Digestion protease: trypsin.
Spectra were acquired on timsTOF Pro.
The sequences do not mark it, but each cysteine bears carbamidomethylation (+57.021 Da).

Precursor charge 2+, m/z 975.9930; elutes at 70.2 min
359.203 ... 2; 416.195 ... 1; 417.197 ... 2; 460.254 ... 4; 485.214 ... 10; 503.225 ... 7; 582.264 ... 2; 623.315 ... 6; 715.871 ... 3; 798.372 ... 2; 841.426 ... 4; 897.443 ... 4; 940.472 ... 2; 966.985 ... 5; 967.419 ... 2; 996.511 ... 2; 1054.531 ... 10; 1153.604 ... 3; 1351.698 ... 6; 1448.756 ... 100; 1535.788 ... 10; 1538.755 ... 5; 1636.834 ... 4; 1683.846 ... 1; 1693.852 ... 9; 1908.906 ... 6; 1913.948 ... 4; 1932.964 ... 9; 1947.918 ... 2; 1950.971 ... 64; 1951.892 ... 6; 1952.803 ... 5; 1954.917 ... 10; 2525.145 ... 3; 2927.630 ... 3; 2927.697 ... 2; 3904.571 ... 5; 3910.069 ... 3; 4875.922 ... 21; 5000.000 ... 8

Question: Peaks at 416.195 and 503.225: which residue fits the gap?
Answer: For a gap of 87.030, the match is serine (S), with residue mass 87.032.

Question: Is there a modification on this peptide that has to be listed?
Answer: No, none to report.

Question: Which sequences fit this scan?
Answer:
- AWGTSPPTVVNAFYTPSR, 99%

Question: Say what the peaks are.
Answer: 1448.76 -> y_13; 1950.97 -> parent; 1054.53 -> y_9; 1535.79 -> y_14; 485.21 -> b_5-18; 1693.85 -> y_16; 503.23 -> b_5; 623.32 -> y_5; 1351.70 -> y_12; 966.99 -> parent-18(2+); 897.44 -> b_9; 841.43 -> y_7; 460.25 -> y_4; 1636.83 -> y_15; 715.87 -> y_13-18(2+); 1153.60 -> y_10; 996.51 -> b_10; 798.37 -> b_8; 359.20 -> y_3; 940.47 -> y_17(2+); 582.26 -> b_6-18; 416.20 -> b_4

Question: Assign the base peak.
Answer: At m/z 1448.756 the ion is y_13, which denotes the last 13 residues (PPTVVNAFYTPSR), charge 1+.

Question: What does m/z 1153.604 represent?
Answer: You are looking at y_10 at m/z 1153.604, which corresponds to the last 10 residues (VVNAFYTPSR), charge 1+.